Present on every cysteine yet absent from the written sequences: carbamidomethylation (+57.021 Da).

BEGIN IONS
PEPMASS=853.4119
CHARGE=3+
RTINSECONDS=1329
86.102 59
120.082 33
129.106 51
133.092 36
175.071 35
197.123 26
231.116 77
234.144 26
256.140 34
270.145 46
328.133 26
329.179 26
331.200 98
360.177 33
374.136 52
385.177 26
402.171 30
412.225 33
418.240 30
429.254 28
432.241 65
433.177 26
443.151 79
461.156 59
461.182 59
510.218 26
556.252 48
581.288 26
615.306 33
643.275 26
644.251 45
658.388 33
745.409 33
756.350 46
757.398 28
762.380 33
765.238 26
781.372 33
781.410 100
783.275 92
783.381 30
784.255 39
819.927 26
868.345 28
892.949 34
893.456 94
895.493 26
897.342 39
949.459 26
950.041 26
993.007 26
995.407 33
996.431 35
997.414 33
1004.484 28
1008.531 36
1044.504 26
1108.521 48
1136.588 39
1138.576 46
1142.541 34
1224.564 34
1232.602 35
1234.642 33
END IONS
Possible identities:
#1 (pyro)-QFDSLSLFGSINKDEISVYTPSK - 90%
Modifications: cyclisation to pyroglutamate on the N-terminus | Formula: C116H176N26O39 | Mass error: -17.5 ppm | Explained intensity: 29% | Backbone bonds with an ion: 8 of 22 | Order not fixed by the main ion series: Q1-D3, S4-L5, S6-L7, F8-K13, D14-I16, S17-Y19, S22-K23
Ion assignments:
781.410	y7
331.200	y3
443.151	b4-18
231.116	a2
432.241	y4
374.136	b3
1138.576	y10
756.350	b7-18
644.251	b6-17
892.949	y16^2
120.082	immonium F
234.144	y2
993.007	y18^2
643.275	b6-18

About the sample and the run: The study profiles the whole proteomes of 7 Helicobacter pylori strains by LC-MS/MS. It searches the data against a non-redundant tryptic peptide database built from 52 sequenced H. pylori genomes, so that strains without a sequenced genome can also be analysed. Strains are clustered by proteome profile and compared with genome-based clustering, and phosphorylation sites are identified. Sample conditions: organism: Helicobacter pylori. The sample was digested using trypsin.